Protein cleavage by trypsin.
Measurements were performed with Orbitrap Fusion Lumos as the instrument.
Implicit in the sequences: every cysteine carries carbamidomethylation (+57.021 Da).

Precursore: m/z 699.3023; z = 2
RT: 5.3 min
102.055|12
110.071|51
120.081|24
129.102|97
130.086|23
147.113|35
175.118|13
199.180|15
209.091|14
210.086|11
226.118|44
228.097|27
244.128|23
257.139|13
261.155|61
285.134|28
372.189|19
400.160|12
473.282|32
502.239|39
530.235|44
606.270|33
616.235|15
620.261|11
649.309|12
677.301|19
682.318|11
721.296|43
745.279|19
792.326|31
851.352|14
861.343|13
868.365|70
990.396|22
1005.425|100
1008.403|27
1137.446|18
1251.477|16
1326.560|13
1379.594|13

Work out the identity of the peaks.
  102.06 immonium E
  110.07 immonium H
  120.08 immonium F
  129.10 y1-H2O
  130.09 y1-NH3
  147.11 y1
  228.10 b3-H2O
  244.13 y2-NH3
  257.14 FH-CO internal
  261.16 y2
  285.13 FH internal
  372.19 y3-H2O
  400.16 HFD internal
  502.24 a5
  530.24 b5
  606.27 y5
  620.26 y10^2
  649.31 a6
  677.30 b6
  721.30 y6
  792.33 b7
  861.34 b8-H2O
  868.37 y7
  990.40 b9-H2O
  1005.43 y8
  1008.40 b9
  1137.45 b10
  1251.48 b11
  1326.56 y11

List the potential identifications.
- ASSFHFDSEENK | high, 99%